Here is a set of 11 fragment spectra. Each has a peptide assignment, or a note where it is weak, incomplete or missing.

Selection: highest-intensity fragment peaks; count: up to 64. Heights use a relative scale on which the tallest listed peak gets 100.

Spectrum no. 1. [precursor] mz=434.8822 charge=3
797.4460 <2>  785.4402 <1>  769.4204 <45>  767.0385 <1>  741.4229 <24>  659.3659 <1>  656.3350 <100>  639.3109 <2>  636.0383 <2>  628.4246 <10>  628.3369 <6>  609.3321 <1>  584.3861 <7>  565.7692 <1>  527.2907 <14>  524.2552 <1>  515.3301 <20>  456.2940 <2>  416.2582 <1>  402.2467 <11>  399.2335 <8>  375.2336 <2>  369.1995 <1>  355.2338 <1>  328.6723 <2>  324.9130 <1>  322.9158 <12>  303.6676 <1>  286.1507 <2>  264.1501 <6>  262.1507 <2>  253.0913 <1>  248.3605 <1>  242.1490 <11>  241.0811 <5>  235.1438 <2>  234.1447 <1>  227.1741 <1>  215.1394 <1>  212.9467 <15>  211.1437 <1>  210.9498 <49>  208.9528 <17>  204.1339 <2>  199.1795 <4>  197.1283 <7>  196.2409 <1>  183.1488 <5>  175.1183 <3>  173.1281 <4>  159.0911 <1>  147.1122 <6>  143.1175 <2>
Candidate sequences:
1) KGAAAQEIVWDD (low)
Matched peaks: 159.0911: imm. W, 264.1501: b6++, 328.6723: b7++, 399.2335: b5+, 527.2907: b6+, 628.3369: a7+, 639.3109: b7-NH3+, 656.3350: b7+, 741.4229: a8+, 769.4204: b8+

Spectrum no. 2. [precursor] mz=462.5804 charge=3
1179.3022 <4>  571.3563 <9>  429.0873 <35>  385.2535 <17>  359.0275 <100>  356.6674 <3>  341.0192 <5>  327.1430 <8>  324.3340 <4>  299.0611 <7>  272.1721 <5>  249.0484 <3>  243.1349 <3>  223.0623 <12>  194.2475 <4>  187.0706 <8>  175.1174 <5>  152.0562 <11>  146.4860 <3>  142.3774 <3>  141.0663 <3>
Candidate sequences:
1) GEIEGLTDSVLPR (fairly high)
Matched peaks: 175.1174: y1+, 187.0706: b2+, 272.1721: y2+, 385.2535: y3+, 571.3563: y5+

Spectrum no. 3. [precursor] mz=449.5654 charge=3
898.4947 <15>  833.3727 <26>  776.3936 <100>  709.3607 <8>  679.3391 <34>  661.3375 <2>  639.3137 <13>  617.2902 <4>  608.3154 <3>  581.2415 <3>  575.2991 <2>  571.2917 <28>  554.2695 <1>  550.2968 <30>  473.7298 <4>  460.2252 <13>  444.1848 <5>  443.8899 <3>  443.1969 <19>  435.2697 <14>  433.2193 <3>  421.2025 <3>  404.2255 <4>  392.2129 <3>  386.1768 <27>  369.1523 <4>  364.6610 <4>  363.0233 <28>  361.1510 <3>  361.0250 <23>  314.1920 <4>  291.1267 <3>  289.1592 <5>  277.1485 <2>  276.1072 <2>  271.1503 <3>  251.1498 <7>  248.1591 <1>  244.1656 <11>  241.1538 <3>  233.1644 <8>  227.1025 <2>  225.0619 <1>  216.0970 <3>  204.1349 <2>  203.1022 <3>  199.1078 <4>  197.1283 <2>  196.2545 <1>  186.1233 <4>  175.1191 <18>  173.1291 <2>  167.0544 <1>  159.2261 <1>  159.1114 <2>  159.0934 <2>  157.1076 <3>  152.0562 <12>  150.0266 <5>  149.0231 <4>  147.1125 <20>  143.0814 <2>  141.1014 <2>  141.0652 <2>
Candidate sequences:
1) RNN(deam)GKPEDFLR (high)
Matched peaks: 157.1076: y1-H2O+, 175.1191: y1+, 186.1233: int. GK, 199.1078: int. PE-CO, 227.1025: int. PE, 271.1503: b2+, 369.1523: b3-NH3+, 386.1768: b3+, 435.2697: y3+, 443.1969: b4+, 443.8899: parent-NH3+++, 550.2968: y4+, 554.2695: b5-NH3+, 571.2917: b5+, 679.3391: y5+, 776.3936: y6+

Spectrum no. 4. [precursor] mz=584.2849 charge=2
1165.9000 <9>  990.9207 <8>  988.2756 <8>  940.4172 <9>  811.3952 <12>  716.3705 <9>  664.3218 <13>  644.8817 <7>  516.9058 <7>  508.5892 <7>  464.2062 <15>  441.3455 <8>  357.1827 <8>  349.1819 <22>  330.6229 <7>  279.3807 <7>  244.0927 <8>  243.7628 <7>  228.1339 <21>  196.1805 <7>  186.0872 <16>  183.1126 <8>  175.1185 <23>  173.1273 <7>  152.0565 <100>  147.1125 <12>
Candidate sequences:
1) INEFSLN(deam)SSR (high)
Matched peaks: 175.1185: y1+, 228.1339: b2+, 349.1819: y3+, 357.1827: b3+, 464.2062: y4+, 664.3218: y6+, 811.3952: y7+

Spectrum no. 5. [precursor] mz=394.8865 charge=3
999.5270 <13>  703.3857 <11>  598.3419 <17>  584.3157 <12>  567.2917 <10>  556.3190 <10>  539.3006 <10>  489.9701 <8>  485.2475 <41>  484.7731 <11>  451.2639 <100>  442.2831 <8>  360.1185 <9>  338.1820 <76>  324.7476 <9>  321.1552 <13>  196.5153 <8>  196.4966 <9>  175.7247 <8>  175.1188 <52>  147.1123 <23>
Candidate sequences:
1) NVRDVFLYR as its M+1 isotope (high)
Matched peaks: 175.1188: y1+, 321.1552: y2-NH3+, 338.1820: y2+, 451.2639: y3+, 484.7731: y7++, 485.2475: b4+, 556.3190: a5+, 567.2917: b5-NH3+, 584.3157: b5+, 598.3419: y4+

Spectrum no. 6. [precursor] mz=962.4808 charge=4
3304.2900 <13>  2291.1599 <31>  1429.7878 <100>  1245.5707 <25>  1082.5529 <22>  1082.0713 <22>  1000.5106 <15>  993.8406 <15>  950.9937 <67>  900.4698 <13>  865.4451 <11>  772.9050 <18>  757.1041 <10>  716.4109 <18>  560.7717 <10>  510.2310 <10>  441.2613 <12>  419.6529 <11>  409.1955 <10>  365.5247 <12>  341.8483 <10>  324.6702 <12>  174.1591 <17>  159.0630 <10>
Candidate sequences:
1) EIGRGTQGSSSANPNVEYVTASPN(deam)SPRPLPGPVAEGPR (low)
Matched peaks: 772.9050: y15++, 900.4698: y18++, 950.9937: y19++, 1082.0713: y21++, 1245.5707: b13+, 1429.7878: y14+

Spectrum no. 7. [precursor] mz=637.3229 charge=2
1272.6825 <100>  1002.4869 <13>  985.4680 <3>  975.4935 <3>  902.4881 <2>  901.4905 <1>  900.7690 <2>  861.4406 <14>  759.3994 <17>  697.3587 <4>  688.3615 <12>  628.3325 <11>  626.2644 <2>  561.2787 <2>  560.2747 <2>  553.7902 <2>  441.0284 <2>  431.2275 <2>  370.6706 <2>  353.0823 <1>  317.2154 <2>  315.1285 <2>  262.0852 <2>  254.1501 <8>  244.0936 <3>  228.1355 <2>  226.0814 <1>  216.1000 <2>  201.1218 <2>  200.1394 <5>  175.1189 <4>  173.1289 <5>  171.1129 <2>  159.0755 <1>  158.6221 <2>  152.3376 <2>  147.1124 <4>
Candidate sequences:
1) ASLNEAN(deam)QQGIK (low)
2) ASLNEANQQ(deam)GIK (very low)
3) ASLNEANQ(deam)QGIK (very low)
Matched peaks for the first candidate: 147.1124: y1+, 159.0755: b2+, 254.1501: b3-H2O+, 315.1285: int. NEA, 317.2154: y3+, 688.3615: y6+, 759.3994: y7+, 985.4680: y9-NH3+, 1002.4869: y9+

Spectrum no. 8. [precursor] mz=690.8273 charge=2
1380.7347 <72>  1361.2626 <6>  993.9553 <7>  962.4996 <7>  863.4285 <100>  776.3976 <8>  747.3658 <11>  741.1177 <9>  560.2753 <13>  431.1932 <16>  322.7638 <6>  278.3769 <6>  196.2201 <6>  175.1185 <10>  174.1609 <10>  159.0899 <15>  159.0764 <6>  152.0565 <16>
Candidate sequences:
1) SSENVSEVELMR as its M+1 isotope (fairly high)
Matched peaks: 175.1185: y1+, 776.3976: y6+, 863.4285: y7+, 962.4996: y8+

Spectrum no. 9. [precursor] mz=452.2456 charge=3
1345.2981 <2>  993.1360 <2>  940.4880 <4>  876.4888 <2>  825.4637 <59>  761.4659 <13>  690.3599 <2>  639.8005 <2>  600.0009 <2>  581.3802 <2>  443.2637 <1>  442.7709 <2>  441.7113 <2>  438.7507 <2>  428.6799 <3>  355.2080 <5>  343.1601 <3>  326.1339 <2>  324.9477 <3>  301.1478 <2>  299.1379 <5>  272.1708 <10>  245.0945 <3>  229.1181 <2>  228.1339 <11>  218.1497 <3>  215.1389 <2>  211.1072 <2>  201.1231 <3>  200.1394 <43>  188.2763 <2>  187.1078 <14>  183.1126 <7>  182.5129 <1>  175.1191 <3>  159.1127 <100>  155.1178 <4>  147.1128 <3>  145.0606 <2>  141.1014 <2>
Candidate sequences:
1) SVNIDPM(ox)ILHAK as its M+1 isotope (fairly high)
2) SVNIDP(ox)MILHAK as its M+1 isotope (very low)
Matched peaks for the first candidate: 147.1128: y1+, 159.1127: a2+, 187.1078: b2+, 200.1394: y2-H2O+, 201.1231: y2-NH3+, 218.1497: y2+, 228.1339: int. NI, 229.1181: int. ID, 245.0945: int. PM(ox), 301.1478: b3+, 343.1601: int. NID, 355.2080: y3+, 581.3802: y5+, 761.4659: y7-CH4SO+, 825.4637: y7+, 876.4888: y8-CH4SO+, 940.4880: y8+

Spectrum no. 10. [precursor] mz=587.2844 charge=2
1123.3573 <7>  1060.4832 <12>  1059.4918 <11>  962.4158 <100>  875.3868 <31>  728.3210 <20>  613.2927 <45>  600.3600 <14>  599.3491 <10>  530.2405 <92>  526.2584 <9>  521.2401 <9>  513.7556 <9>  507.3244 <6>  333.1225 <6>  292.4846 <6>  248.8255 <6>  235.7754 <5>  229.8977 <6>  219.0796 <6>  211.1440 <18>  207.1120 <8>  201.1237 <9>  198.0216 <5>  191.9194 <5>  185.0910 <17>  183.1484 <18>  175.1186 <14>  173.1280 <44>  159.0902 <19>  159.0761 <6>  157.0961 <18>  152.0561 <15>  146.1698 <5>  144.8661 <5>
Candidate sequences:
1) LPSFDSSTYR as its M+1 isotope (high)
Matched peaks: 157.0961: int. PS-CO, 175.1186: y1+, 183.1484: a2+, 185.0910: int. PS, 211.1440: b2+, 521.2401: y9-H2O++, 526.2584: y4+, 530.2405: y9++, 613.2927: y5+, 728.3210: y6+, 875.3868: y7+, 962.4158: y8+

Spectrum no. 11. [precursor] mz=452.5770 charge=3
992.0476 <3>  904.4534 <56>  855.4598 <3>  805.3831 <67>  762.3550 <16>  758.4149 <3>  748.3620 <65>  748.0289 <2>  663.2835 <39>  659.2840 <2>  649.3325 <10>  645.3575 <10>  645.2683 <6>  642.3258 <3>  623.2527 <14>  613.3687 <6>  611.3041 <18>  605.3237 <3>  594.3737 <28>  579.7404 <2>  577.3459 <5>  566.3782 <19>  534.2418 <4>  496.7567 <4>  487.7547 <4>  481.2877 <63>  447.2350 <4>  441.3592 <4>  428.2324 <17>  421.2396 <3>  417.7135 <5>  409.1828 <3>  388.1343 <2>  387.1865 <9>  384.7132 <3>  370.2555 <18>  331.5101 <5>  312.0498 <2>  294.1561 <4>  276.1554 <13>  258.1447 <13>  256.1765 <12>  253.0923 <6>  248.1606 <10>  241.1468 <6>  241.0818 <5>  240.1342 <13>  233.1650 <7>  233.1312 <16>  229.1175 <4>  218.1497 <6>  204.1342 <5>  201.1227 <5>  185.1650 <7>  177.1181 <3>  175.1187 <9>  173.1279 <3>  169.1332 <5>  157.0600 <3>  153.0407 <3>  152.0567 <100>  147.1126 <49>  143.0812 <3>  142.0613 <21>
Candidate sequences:
1) RVPQLVEEEEK (high)
Matched peaks: 147.1126: y1+, 177.1181: b3++, 241.1468: b4++, 256.1765: b2+, 258.1447: y2-H2O+, 276.1554: y2+, 387.1865: y3-H2O+, 388.1343: int. EEE, 481.2877: b4+, 534.2418: y4+, 566.3782: a5+, 577.3459: b5-NH3+, 594.3737: b5+, 645.2683: y5-H2O+, 663.2835: y5+, 762.3550: y6+

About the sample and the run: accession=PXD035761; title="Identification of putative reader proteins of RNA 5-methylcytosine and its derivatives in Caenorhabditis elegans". Biological source: Caenorhabditis elegans. Whole-worm lysate pulldown with biotinylated modified RNA baits; TCEP reduction, iodoacetamide alkylation, Lys-C/trypsin digestion, C18 desalting; nano RP-LC (50 cm EASY-Spray C18, 4 h gradient) on Q Exactive, DDA top-15 HCD; MaxQuant, iBAQ. Proteolysis: trypsin. Run on Q Exactive. The peak lists were processed by MaxQuant, which moves fragments of known charge to their 1+ m/z.